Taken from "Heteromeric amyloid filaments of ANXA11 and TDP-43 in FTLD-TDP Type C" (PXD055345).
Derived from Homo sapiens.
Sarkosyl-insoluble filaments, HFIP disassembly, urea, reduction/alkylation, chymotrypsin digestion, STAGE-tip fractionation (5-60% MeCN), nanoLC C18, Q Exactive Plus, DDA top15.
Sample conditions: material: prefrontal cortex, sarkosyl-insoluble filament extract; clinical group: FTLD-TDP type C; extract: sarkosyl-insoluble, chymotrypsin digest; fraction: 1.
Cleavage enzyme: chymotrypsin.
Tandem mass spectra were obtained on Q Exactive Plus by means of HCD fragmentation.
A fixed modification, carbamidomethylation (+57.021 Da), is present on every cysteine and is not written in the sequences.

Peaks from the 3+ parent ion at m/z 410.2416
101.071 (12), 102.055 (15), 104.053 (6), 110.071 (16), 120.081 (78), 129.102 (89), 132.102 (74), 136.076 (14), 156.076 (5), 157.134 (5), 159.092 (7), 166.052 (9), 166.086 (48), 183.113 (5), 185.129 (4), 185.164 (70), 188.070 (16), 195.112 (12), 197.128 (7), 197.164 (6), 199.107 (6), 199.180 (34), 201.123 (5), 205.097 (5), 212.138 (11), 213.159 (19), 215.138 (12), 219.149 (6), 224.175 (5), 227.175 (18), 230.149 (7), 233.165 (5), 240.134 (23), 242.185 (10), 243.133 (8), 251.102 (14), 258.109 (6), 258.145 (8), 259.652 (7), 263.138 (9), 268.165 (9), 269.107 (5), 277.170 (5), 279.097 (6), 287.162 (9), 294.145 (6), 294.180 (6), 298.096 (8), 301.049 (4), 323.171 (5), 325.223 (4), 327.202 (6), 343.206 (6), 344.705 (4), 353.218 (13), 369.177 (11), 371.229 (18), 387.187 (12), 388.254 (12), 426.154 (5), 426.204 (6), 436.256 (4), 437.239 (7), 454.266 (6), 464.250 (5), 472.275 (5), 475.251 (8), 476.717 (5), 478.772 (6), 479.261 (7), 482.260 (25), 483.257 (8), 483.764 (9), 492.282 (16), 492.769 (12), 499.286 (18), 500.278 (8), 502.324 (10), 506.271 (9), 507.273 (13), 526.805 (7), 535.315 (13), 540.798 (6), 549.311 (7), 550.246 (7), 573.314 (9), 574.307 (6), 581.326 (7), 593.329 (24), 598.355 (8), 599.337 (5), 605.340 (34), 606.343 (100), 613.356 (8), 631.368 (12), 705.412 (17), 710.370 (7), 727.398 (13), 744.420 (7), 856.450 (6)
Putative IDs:
1. KLEQVEKELL | very strong
Modified residues: none
Mass error: -3.6 ppm
Cleavages seen: 7 of 9
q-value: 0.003
Species: Homo sapiens
Precursor neutral mass: 1227.703 Da
Termini: one end was not made by the enzyme
Order not fixed by the main ion series: K1-L2, K7-E8
Assignments:
101.071: imm. Q
102.055: imm. E
132.102: y1
224.175: b2-H2O
227.175: y2-H2O
242.185: b2
353.218: b3-H2O
371.229: b3
482.260: b4-NH3
483.764: b8-H2O++
492.769: b8++
499.286: b4
502.324: y4
540.798: b9-NH3++
549.311: b9++
581.326: b5-NH3
598.355: b5
613.356: y5-H2O
631.368: y5
710.370: b6-NH3
727.398: b6